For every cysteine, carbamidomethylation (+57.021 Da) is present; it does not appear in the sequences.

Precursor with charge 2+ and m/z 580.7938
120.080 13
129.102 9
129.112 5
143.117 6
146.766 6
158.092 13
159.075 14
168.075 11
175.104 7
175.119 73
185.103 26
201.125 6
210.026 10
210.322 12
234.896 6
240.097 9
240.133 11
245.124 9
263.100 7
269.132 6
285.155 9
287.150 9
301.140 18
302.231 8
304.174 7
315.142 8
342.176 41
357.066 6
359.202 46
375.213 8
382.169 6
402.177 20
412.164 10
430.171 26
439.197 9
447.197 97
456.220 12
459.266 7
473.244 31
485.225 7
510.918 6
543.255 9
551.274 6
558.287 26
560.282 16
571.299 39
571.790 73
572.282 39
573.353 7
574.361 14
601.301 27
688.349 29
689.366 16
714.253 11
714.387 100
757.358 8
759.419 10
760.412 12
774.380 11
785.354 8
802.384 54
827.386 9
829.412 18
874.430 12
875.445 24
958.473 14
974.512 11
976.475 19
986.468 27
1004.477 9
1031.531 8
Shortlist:
1. (+27.99)-RFDLQNPSR - 90%
Formula: C49H77N17O16; Calculated monoisotopic mass: 1159.5734 Da; Precursor error: -0.3 ppm; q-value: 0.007; Stretches of unproven order: P7-S8
Annotation: imm(F) 120.080, imm(R) 129.112, y(1)-NH3+ 158.092, y(1)+ 175.119, b(1)+ 185.103, y(2)-NH3+ 245.124, internal FD 263.100, a(2)+ 304.174, b(2)-NH3+ 315.142, y(3)-NH3+ 342.176, y(3)+ 359.202, b(3)-NH3+ 430.171, b(3)+ 447.197, y(4)-NH3+ 456.220, y(4)+ 473.244, b(8)-NH3++ 485.225, b(4)-NH3+ 543.255, b(4)+ 560.282, precursor-H2O++ 571.790, precursor-NH3++ 572.282, y(5)+ 601.301, b(5)+ 688.349, y(6)+ 714.387, a(6)+ 774.380, b(6)-NH3+ 785.354, b(6)+ 802.384, y(7)+ 829.412, y(8)-H2O+ 958.473, y(8)+ 976.475, b(8)+ 986.468

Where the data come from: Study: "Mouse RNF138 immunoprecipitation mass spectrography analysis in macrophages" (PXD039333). The study asks how the E3 ubiquitin ligase RNF138 negatively regulates the inflammatory innate response in macrophages, looking for its interaction partners such as SMARCC1. RNF138 co-immunoprecipitates from mouse RAW264.7 macrophage cells were analysed in three replicates by mass spectrometry. Sample conditions: organism: Mus musculus; strain: RAW264.7; material: macrophage cells; extract: co-immunoprecipitate, in-gel tryptic digest. Peptides were generated by digestion with trypsin. Tandem mass spectra were obtained on Q Exactive HF by means of HCD fragmentation.